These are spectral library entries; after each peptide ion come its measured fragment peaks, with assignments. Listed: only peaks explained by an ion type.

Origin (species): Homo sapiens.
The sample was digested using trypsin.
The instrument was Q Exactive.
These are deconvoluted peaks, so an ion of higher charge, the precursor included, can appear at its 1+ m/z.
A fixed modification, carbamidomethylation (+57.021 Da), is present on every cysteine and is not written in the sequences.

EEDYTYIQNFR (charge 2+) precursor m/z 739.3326
136.077;100.0 Y immonium
120.082;59.6 F immonium
175.120;33.6 y1
840.444;31.7 y6
941.494;26.6 y7
564.292;18.8 y4
677.381;13.7 y5
241.083;13.1 b2-H2O
231.099;10.3 a2
1219.582;8.0 y9
356.111;7.4 b3-H2O
158.093;7.2 y1-NH3
Match probability: 99%

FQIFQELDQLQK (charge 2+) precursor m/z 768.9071
120.082;100.0 F immonium
276.136;86.6 b2
259.110;22.5 b2-NH3
129.103;19.4 y1-H2O
1148.603;17.6 y9
147.114;12.3 y1
258.146;10.6 y2-NH3
631.349;10.3 y5
389.220;10.2 b3
984.508;9.9 y8-NH3
744.433;8.8 y6
516.319;8.5 y4
1261.691;8.5 y10
244.095;8.0 int(DQ)
873.482;7.9 y7
357.179;7.8 int(LDQ)
242.152;7.6 int(QI)
499.292;7.2 y4-NH3
275.173;6.9 y2
518.266;6.6 int(IFQE)
130.087;6.0 y1-NH3
405.177;5.9 int(FQE)
258.110;5.2 int(QE)
486.225;5.1 int(QELD)
261.161;5.1 int(IF)
233.166;5.0 int(IF-CO)
388.258;4.9 y3
214.156;4.6 int(QI-CO)
230.115;4.5 int(QE-CO)
372.194;3.8 b3-NH3
215.140;3.6 int(EL-CO)
370.214;3.5 int(QLQ)
248.141;3.1 a2
243.134;3.1 int(EL)
1001.544;2.8 y8
Match probability: 99%

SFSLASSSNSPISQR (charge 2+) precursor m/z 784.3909
1062.525;100.0 y10
329.184;74.8 int(ISQ)
1133.564;74.6 y11
173.130;48.8 int(SL-CO)
207.114;46.5 a2
304.132;46.4 b3-H2O
975.494;38.0 y9
201.125;37.2 int(SL)
235.109;32.9 b2
888.460;31.5 y8
175.120;30.9 y1
322.142;28.0 b3
600.350;24.3 y5
120.082;18.5 F immonium
1333.681;17.2 y13
801.425;15.6 y7
390.211;13.7 y3
687.382;12.6 y6
583.325;9.5 y5-NH3
1115.552;9.2 y11-H2O
1045.505;8.8 y10-NH3
303.178;7.4 y2
417.216;6.8 b4-H2O
159.078;6.5 int(AS)
1246.652;6.4 y12
183.114;6.2 int(SL-H2O)
272.163;6.0 int(SLA)
1044.518;4.6 y10-H2O
217.100;4.5 b2-H2O
185.094;4.4 int(SP)
373.186;4.4 y3-NH3
Match probability: 99%